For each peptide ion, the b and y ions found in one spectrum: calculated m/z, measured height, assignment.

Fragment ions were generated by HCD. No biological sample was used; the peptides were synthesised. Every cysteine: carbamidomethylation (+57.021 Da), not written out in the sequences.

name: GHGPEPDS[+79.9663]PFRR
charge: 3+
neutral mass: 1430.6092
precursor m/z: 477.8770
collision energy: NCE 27
mass/charge	Intensity (%)	Annotation
175.119	19	y1
195.088	100	b2
252.109	22	b3
288.174	58	y4²⁺
371.673	15	y5²⁺
575.341	5	y4
590.761	12	y9²⁺
619.272	56	y10²⁺
690.284	8	b7
954.419	4	y7

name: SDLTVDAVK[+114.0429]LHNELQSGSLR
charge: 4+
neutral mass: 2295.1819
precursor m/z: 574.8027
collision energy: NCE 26
mass/charge	Intensity (%)	Annotation
175.119	4	y1
203.066	42	b2
260.148	7	y5²⁺
288.203	2	y2
316.150	20	b3
324.177	5	y6²⁺
375.235	8	y3
380.719	2	y7²⁺
417.198	17	b4
432.257	28	y4
499.271	3	y12³⁺
516.266	5	b5
519.289	100	y5
522.272	1	b9²⁺
532.294	2	y13³⁺
550.621	4	b14³⁺
555.973	7	y14³⁺
570.791	16	y10²⁺
593.307	4	b15³⁺
594.315	15	y15³⁺
622.318	4	b16³⁺
627.333	38	y11²⁺
631.293	5	b6
647.347	39	y6
661.020	34	y17³⁺
698.715	45	y18³⁺
702.330	4	b7
737.057	5	y19³⁺
748.402	33	y12²⁺
768.886	7	b13²⁺
797.937	17	y13²⁺
801.399	4	b8
825.428	12	b14²⁺
833.455	15	y14²⁺
889.474	5	y8
890.969	57	y15²⁺
940.503	19	y16²⁺
991.027	7	y17²⁺
1003.517	2	y9

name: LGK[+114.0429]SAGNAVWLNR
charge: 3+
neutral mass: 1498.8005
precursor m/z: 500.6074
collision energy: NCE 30
mass/charge	Intensity (%)	Annotation
171.113	3	b2
175.119	8	y1
289.162	8	y2
294.666	4	y4²⁺
344.200	3	y5²⁺
371.696	5	b7²⁺
402.246	23	y3
407.214	7	b8²⁺
413.251	2	b3
571.320	7	b5
588.325	100	y4
628.341	6	b6
687.394	20	y5
693.865	4	y12²⁺
742.384	12	b7
758.431	7	y6
813.421	25	b8
912.490	6	b9

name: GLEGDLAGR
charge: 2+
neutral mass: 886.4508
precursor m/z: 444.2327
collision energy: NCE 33
mass/charge	Intensity (%)	Annotation
171.113	31	b2
175.119	9	y1
232.140	18	y2
300.155	3	b3
303.178	33	y3
357.177	2	b4
416.262	48	y4
531.289	13	y5
588.310	82	y6
717.353	100	y7

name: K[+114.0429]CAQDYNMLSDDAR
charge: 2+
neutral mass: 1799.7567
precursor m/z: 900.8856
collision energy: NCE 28
mass/charge	Intensity (%)	Annotation
175.119	11	y1
246.156	69	y2
361.183	21	y3
403.176	40	b2
474.213	36	b3
476.210	16	y4
563.242	62	y5
602.271	17	b4
676.326	35	y6
717.298	25	b5
807.367	33	y7
880.362	21	b6
921.409	48	y8
994.405	12	b7
1084.473	65	y9
1125.445	9	b8
1199.500	75	y10
1238.529	17	b9
1327.558	47	y11
1398.595	100	y12
1555.615	10	b12
1558.626	29	y13

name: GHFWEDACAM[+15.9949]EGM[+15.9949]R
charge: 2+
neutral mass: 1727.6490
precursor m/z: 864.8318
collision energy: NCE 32
mass/charge	Intensity (%)	Annotation
175.119	3	y1
195.088	100	b2
342.156	74	b3
379.176	6	y3
508.218	3	y4
528.235	10	b4
655.254	2	y5
657.278	11	b5
726.291	4	y6
772.305	8	b6
836.321	2	y13²⁺
843.342	4	b7
886.322	6	y7
957.359	9	y8
1003.373	3	b8
1072.386	10	y9
1074.410	5	b9
1201.428	9	y10
1387.508	10	y11
1534.576	7	y12

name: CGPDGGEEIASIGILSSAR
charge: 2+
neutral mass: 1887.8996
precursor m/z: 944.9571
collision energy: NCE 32
mass/charge	Intensity (%)	Annotation
175.119	12	y1
218.059	14	b2
246.156	5	y2
315.112	8	b3
333.188	7	y3
420.220	21	y4
430.139	17	b4
487.161	9	b5
533.304	30	y5
544.182	3	b6
646.388	10	y6
673.225	5	b7
703.410	71	y7
802.267	17	b8
816.494	24	y8
836.431	20	y17²⁺
864.942	5	y18²⁺
903.526	57	y9
915.351	11	b9
974.563	100	y10
986.388	4	b10
1087.647	51	y11
1216.690	45	y12
1345.732	20	y13
1402.754	23	y14
1459.775	33	y15
1574.802	8	y16
1671.855	5	y17

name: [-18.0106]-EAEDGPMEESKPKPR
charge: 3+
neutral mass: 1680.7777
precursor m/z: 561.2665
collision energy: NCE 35
mass/charge	Intensity (%)	Annotation
175.119	6	y1
183.076	33	b2
249.163	5	y4²⁺
272.172	17	y2
312.119	16	b3
313.211	3	y5²⁺
356.727	10	y6²⁺
400.267	4	y3
421.248	11	y7²⁺
427.146	6	b4
484.167	7	b5
485.769	38	y8²⁺
497.319	75	y4
551.290	35	y9²⁺
581.220	3	b6
599.816	63	y10²⁺
625.414	9	y5
628.327	100	y11²⁺
685.840	49	y12²⁺
712.446	21	y6
750.362	9	y13²⁺
841.489	19	y7
970.532	19	y8
1101.572	7	y9